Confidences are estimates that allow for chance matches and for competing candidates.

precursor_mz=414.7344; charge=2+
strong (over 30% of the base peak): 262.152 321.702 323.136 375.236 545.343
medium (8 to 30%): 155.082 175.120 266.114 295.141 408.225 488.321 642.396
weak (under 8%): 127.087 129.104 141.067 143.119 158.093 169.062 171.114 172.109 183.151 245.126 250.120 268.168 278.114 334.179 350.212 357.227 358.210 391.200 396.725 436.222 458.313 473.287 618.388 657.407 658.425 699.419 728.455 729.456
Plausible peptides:
* Q(deam)GPGLLSR - confident, 99%
Modified residues: deamidation on Q1
Chemical formula: C35H61N11O12
Monoisotopic mass: 827.4501 Da
Bonds covered: 7 of 7
From protein: Sorting nexin-7 (SNX7, Q9UNH6)
Residues: 157-164
Organism: Homo sapiens
Measured neutral mass: 827.454 Da
Residues the ladder does not order: none
Matched peaks: 127.087 (int GP-CO); 143.119 (int GL-CO); 155.082 (int GP); 158.093 (y1-NH3); 169.062 (b2-H2O); 171.114 (int GL); 175.120 (y1); 245.126 (y2-NH3); 262.152 (y2); 266.114 (b3-H2O); 268.168 (int PGL); 321.702 (y6^2); 323.136 (b4-H2O); 350.212 (y7^2); 357.227 (y3-H2O); 358.210 (y3-NH3); 375.236 (y3); 436.222 (b5-H2O); 488.321 (y4); 545.343 (y5); 642.396 (y6); 699.419 (y7)

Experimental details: The analysed material came from Homo sapiens. Digestion of the proteins employed trypsin. MS2 fragmentation method: HCD.